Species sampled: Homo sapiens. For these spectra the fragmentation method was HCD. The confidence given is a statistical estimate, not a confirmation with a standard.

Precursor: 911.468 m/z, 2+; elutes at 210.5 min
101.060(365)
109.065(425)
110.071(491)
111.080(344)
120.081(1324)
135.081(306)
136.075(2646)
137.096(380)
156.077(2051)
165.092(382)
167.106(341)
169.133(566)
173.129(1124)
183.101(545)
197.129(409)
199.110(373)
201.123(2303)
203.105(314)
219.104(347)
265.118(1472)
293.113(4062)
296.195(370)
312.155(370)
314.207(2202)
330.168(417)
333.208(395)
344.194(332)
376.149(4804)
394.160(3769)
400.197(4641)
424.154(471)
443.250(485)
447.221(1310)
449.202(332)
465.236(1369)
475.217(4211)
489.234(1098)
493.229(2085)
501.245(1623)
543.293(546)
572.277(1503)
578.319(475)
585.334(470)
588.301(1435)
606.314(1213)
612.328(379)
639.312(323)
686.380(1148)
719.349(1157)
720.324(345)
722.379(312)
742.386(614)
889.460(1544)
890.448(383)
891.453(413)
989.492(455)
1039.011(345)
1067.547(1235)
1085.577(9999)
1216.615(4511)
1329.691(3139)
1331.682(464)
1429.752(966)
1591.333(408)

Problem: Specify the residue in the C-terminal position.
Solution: H, histidine.

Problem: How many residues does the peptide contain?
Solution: Residues: 16.

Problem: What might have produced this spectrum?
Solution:
  YETVIMPVFGIATPFH (99%)

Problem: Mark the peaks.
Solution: Imm-H at 110.071, Imm-F at 120.081, Imm-Y at 136.075, y1 at 156.077, internal-PV-CO at 169.133, internal-TV-CO at 173.129, internal-PV at 197.129, internal-TP at 199.110, internal-TV at 201.123, a2 at 265.118, b2 at 293.113, internal-TVI-H2O at 296.195, internal-ETV-H2O at 312.155, internal-TVI at 314.207, internal-ETV at 330.168, internal-PVF at 344.194, b3-H2O at 376.149, b3 at 394.160, y3 at 400.197, internal-ETVI at 443.250, a4 at 465.236, b4-H2O at 475.217, b4 at 493.229, y4 at 501.245, y10^2 at 543.293, y5 at 572.277, a5 at 578.319, internal-PVFGIA at 585.334, b5-H2O at 588.301, b5 at 606.314, b6-H2O at 719.349, y7 at 742.386, y8 at 889.460, y10 at 1085.577, y11 at 1216.615, y12 at 1329.691

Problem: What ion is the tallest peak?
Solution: m/z 1085.577 is due to y10, that is, the last 10 residues (PVFGIATPFH), charge 1+.

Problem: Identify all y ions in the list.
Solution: y1, y3, y4, y5, y7, y8, y10, y11 and y12.